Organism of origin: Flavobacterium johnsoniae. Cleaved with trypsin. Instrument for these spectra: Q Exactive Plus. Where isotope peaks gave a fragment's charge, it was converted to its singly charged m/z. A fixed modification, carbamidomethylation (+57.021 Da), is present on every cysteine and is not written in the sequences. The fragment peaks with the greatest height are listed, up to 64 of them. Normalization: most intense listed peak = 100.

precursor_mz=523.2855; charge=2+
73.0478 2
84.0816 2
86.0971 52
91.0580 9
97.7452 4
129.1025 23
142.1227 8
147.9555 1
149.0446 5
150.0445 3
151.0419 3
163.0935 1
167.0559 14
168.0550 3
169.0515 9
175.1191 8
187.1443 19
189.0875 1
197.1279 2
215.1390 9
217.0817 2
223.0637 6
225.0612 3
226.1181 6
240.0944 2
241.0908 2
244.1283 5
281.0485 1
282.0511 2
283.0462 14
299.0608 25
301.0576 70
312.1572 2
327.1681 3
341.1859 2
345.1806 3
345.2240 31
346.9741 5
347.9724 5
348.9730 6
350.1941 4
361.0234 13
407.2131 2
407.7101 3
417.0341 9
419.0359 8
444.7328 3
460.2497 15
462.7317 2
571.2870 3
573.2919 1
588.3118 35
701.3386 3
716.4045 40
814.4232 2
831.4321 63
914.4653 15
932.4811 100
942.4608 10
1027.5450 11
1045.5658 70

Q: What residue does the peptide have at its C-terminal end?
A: The residue is arginine (R).

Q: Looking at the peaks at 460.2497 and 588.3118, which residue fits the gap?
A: Delta = 128.0621; match: glutamine (Q) (residue mass 128.0586).

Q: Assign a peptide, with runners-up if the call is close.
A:
#1 ITDKQDGIR [very high]

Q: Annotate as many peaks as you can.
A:
* 932.4811 = y8
* 1045.5658 = precursor
* 831.4321 = y7
* 86.0971 = L/I immonium
* 716.4045 = y6
* 588.3118 = y5
* 345.2240 = y3
* 187.1443 = a2
* 460.2497 = y4
* 914.4653 = y8-H2O
* 215.1390 = b2
* 175.1191 = y1
* 244.1283 = internal DK
* 350.1941 = y6-NH3 2+
* 571.2870 = y5-NH3
* 407.7101 = y7-NH3 2+
* 197.1279 = b2-H2O
* 217.0817 = internal TD
* 84.0816 = K-NH3 immonium
* 312.1572 = b3-H2O
* 407.2131 = y7-H2O 2+
* 189.0875 = internal TD-CO

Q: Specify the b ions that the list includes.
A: b2.

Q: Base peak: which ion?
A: m/z 932.4811 represents y8, namely the last 8 residues (TDKQDGIR), charge 1+.

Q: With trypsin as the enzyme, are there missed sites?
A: The number of missed sites is 1: after K4.